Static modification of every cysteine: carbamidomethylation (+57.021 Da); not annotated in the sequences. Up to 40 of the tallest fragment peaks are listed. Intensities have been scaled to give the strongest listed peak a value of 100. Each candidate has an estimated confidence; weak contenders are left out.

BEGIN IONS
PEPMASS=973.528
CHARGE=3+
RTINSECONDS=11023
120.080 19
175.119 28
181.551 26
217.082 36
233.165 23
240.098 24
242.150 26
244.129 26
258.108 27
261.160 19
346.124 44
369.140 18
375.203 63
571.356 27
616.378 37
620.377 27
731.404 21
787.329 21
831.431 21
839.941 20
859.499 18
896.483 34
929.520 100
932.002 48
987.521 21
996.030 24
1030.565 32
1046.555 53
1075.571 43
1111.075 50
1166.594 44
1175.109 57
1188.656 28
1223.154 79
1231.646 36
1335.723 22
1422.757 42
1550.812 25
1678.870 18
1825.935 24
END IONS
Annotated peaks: no assignments
Leading candidate: no reliable match
Neutral mass: 2917.562 Da

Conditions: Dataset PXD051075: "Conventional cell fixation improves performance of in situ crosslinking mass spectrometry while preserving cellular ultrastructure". Species in the dataset: Escherichia coli and Homo sapiens. Experimental condition: strain: A549; material: cells; treatment: no fixation; dose: 1 mM labeling reagent; time: 30 min labeling; medium: Ham's F-12K with 10% FBS. enzyme=trypsin. Acquired on Orbitrap Eclipse with HCD.